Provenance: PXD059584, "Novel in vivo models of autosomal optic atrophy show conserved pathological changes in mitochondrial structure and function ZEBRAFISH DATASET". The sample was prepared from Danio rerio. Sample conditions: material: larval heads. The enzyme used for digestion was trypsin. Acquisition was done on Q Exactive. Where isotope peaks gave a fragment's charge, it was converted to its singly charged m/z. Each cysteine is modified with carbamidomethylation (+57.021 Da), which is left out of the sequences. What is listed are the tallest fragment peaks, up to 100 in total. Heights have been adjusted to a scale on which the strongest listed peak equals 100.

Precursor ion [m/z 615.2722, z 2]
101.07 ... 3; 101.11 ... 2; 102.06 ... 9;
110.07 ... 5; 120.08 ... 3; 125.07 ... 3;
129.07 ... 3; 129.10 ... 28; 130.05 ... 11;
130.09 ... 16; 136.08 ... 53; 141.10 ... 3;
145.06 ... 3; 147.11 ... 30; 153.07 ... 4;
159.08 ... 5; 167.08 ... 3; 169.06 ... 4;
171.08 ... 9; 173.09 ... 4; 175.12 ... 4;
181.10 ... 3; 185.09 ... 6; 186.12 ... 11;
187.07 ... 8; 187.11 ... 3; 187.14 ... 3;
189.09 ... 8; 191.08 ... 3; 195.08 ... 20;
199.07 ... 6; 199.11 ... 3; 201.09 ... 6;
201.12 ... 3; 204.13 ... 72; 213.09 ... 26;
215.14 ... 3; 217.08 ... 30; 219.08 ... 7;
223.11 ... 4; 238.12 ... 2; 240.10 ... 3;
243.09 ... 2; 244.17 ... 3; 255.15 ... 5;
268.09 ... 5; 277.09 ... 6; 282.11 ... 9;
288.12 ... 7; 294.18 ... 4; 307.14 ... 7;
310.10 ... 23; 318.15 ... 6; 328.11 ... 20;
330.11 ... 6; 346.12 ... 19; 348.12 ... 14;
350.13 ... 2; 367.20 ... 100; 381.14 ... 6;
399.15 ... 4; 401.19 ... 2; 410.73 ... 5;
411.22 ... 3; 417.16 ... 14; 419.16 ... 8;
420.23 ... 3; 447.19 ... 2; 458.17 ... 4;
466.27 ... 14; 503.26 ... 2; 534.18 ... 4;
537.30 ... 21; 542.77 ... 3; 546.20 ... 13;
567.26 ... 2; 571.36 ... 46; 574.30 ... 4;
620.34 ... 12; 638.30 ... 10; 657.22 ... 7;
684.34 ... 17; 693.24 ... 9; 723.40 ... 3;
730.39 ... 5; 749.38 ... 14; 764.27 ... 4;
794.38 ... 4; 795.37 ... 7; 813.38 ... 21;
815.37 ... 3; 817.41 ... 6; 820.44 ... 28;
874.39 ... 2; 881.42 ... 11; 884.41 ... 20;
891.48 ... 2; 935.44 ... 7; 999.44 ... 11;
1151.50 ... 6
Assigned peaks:
| m/z | ion |
|---|---|
| 147.11 | y1 +K |
| 204.13 | y2 +G |
| 367.20 | y3 +Y |
| 466.27 | y4 +V |
| 537.30 | y5 +A |
| 684.34 | y6 +M(+15.99) |
| 813.38 | y7 +E |
| 884.41 | y8 +A |
| 999.44 | y9 +D |
| 130.05 | b1 +(+42.01)-S |
| 346.12 | b3 +TD |
| 417.16 | b4 +A |
| 546.20 | b5 +E |
| 693.24 | b6 +M(+15.99) |
| 764.27 | b7 +A |
| 129.10 | y1-H2O |
| 130.09 | y1-NH3 |
| 186.12 | y2-H2O |
| 187.11 | y2-NH3 |
| 620.34 | y6-CH4SO |
| 749.38 | y7-CH4SO |
| 795.37 | y7-H2O |
| 935.44 | y9-CH4SO |
| 213.09 | b2-H2O |
| 328.11 | b3-H2O |
| 399.15 | b4-H2O |
| 102.06 | a1 |
| 159.08 | int(DA-CO) |
| 173.09 | int(AE-CO) |
| 187.07 | int(DA) |
| 189.09 | int(TD-CO) |
| 191.08 | int(M(+15.99)A-CO) |
| 199.07 | int(TD-H2O) |
| 201.09 | int(AE) |
| 217.08 | int(TD) |
| 219.08 | int(M(+15.99)A) |
| 277.09 | int(EM(+15.99)) |
| 288.12 | int(TDA) |
| 318.15 | int(M(+15.99)AV) |
| 330.11 | int(AEM(+15.99)-H2O) |
| 348.12 | int(AEM(+15.99)) |
| 419.16 | int(AEM(+15.99)A) |
| 447.19 | int(EM(+15.99)AV) |
| 101.11 | imm K |
| 136.08 | imm Y |
Best match: (+42.01)-STDAEM(+15.99)AVYGK (confident)
Modifications: acetylation on the N-terminus and oxidation on M6 | Calculated monoisotopic mass: 1228.5282 Da | Mass error: +1.4 ppm | Bond coverage: 10 of 10 | Order taken from the database: none